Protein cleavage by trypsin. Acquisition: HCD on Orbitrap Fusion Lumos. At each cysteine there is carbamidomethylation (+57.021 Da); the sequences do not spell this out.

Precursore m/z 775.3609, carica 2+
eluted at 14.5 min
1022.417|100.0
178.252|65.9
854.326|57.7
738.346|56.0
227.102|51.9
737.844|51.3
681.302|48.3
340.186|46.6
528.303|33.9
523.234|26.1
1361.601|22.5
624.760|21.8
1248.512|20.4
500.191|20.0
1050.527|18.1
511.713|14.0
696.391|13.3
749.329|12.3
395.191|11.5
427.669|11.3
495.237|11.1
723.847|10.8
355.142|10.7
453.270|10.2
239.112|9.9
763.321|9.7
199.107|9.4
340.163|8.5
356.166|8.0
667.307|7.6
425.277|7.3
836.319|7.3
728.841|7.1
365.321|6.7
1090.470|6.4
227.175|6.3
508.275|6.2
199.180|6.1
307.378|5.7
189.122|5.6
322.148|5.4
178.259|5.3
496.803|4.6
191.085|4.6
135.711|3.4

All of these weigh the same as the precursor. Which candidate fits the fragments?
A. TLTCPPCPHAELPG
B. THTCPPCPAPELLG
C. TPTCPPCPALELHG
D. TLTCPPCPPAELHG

B, peptide THTCPPCPAPELLG.

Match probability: 0.99
Fragment assignments: b9 1022.417, b7 854.326, b13^2 iso1 738.346, internal PE 227.102, b13^2 737.844, b12^2 681.302, internal PEL 340.186, y5 528.303, internal PPCPA 523.234, b12 1361.601, b11^2 624.760, b11 1248.512, b4 500.191, y10 1050.527, b9^2 511.713, y7 696.391, internal PAPE 395.191, b7^2 427.669, internal CPP 355.142, internal PELL 453.270, b2 239.112, internal PE-CO 199.107, b3 340.163, b7-H2O 836.319, b13-H2O^2 728.841, internal LL 227.175, internal PAPEL 508.275, internal LL-CO 199.180, y2 189.122, b3-H2O 322.148